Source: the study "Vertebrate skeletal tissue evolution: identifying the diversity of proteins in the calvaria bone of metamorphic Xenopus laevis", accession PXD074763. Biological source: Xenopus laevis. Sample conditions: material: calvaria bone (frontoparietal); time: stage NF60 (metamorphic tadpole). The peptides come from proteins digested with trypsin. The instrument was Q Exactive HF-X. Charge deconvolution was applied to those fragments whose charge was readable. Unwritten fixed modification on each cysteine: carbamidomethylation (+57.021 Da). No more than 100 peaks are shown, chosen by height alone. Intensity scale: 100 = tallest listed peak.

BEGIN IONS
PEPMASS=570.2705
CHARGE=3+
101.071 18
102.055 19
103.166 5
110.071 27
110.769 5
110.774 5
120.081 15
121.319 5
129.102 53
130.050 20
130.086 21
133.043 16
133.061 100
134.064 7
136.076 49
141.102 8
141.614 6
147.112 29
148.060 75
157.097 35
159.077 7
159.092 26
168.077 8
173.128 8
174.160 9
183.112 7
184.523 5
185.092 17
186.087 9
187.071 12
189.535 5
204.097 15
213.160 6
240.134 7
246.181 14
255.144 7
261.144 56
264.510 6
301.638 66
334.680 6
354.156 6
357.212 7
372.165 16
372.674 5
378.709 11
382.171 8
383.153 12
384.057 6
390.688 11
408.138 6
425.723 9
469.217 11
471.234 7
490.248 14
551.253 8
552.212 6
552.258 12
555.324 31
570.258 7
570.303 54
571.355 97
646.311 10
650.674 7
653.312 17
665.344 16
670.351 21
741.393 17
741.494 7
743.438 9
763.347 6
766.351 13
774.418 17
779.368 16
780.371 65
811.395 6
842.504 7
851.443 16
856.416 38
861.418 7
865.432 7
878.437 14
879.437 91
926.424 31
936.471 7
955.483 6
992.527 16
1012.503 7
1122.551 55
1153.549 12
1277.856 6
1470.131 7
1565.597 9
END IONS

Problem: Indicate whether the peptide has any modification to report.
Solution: No, nothing to report.

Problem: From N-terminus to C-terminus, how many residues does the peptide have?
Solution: Residue count: 14.

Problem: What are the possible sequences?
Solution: SPAYHVQSWYDEVK, probability 99%

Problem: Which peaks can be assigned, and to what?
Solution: 147.112 = y1+ | 246.181 = y2+ | 490.248 = y4+ | 653.312 = y5+ | 926.424 = y7+ | 1153.549 = y9+ | 185.092 = b2+ | 129.102 = y1-H2O+ | 130.086 = y1-NH3+ | 357.212 = y3-H2O+ | 766.351 = b7-NH3+ | 157.097 = a2+ | 372.165 = internal AYH | 408.138 = internal YDE | 469.217 = internal PAYH | 471.234 = internal AYHV | 552.212 = internal SWYD | 101.071 = imm. Q | 102.055 = imm. E | 110.071 = imm. H | 136.076 = imm. Y | 159.092 = imm. W

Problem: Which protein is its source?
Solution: Cysteine-rich secretory protein LCCL domain-containing 2 (crispld2.S, A0A1L8GET1), residues 124 to 137 (other genes whose proteins hold it: 1).

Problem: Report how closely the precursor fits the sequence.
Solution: The deviation from the calculated m/z of 570.2704 is +0.2 ppm.

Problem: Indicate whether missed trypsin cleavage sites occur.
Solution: There are none.

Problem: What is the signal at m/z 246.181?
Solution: Assignment for m/z 246.181: y2+, i.e. the last 2 residues (VK), charge 1+.